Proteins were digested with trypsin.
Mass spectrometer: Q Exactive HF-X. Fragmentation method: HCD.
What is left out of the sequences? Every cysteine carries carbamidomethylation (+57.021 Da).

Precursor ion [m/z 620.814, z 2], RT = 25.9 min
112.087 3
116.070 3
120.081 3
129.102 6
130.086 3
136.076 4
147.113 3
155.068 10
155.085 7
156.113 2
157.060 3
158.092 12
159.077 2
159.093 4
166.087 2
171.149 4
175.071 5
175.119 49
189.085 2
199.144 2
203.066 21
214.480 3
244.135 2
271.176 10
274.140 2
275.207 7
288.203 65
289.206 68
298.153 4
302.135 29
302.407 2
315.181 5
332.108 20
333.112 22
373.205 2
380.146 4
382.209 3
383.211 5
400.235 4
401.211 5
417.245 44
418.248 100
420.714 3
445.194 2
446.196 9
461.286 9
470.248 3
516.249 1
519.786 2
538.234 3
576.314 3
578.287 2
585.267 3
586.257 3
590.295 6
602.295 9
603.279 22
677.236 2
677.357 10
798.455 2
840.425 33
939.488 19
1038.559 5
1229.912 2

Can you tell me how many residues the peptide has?
Its length is 10 residues.

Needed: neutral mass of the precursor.
1239.613 Da, i.e. (m/z − 1.00728) × 2.

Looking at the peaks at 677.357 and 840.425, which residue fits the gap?
The two peaks differ by 163.068; this matches tyrosine (Y), residue mass 163.063.

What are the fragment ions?
| m/z | ion |
|---|---|
| 147.113 | y(1) |
| 275.207 | y(2) |
| 461.286 | y(3) |
| 576.314 | y(4) |
| 677.357 | y(5) |
| 840.425 | y(6) |
| 420.714 | y(6)^2 |
| 939.488 | y(7) |
| 470.248 | y(7)^2 |
| 1038.559 | y(8) |
| 519.786 | y(8)^2 |
| 203.066 | b(2) |
| 302.135 | b(3) |
| 129.102 | y(1)-H2O |
| 130.086 | y(1)-NH3 |
| 175.071 | a(2) |
| 274.140 | a(3) |
| 380.146 | internal YTD |
| 136.076 | immonium Y |
| 159.093 | immonium W |

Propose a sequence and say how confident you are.
SDVVYTDWKK - 99%

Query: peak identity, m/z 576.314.
Identity of m/z 576.314: y(4) - the last 4 residues (DWKK), charge 1+.